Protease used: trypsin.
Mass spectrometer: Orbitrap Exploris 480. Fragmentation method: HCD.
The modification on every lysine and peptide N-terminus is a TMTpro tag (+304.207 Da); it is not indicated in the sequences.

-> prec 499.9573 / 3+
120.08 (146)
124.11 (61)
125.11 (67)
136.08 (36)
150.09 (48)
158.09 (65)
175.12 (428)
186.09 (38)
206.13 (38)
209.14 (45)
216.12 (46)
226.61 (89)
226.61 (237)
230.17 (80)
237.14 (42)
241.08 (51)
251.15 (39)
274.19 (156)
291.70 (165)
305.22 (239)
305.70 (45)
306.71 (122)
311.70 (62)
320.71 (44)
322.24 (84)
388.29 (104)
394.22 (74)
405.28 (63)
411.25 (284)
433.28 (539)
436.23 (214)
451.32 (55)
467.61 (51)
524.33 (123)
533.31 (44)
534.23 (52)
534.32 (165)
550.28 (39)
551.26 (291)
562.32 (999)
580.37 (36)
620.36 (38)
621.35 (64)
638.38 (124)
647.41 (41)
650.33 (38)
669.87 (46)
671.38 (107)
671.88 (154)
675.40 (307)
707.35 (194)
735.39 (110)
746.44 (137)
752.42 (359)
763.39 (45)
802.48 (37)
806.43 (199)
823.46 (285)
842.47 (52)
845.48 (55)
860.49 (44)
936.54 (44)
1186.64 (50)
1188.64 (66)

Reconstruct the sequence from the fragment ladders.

Precursor (3+) at m/z 499.9573: neutral mass 1496.850 Da.

Series: y; read from: C-terminus; start: water plus a proton (19.018):
y1 175.12: +156.10 = R
y2 274.19: +99.07 = V
y3 411.25: +137.06 = H
y4 524.33: +113.08 = L/I
y5 638.38: +114.05 = N
y6 752.42: +114.04 = N
y7 823.46: +71.04 = A
y8 936.54: +113.08 = L/I
From: last y ion; to: whole peptide (MH+); difference: 561.32 = tentatively A + W, or E + Q, after taking off the terminal +304.21, order unknown

b ions in order from the N-terminus, measured from a proton (1.007):
b1 433.28: +432.27 = Q with the terminal +304.21
b2 562.32: +129.04 = E
b3 675.40: +113.08 = L/I
b4 746.44: +71.04 = A
b5 860.49: +114.05 = N

QELANNLHVR, calculated mass 1496.838 Da, is the peptide that was matched. The ladders do not distinguish L from I.

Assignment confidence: 99%
Peak assignments: 158.09 -> y1-NH3; 175.12 -> y1; 186.09 -> int. AN; 206.13 -> y3 2+; 209.14 -> int. HV-CO; 237.14 -> int. HV; 251.15 -> int. LH; 274.19 -> y2; 305.22 -> whole tag; 394.22 -> y3-NH3; 405.28 -> a1; 411.25 -> y3; 433.28 -> b1; 524.33 -> y4; 534.32 -> a2; 562.32 -> b2; 621.35 -> y5-NH3; 638.38 -> y5; 647.41 -> a3; 675.40 -> b3; 735.39 -> y6-NH3; 746.44 -> b4; 752.42 -> y6; 806.43 -> y7-NH3; 823.46 -> y7; 842.47 -> b5-H2O; 860.49 -> b5; 936.54 -> y8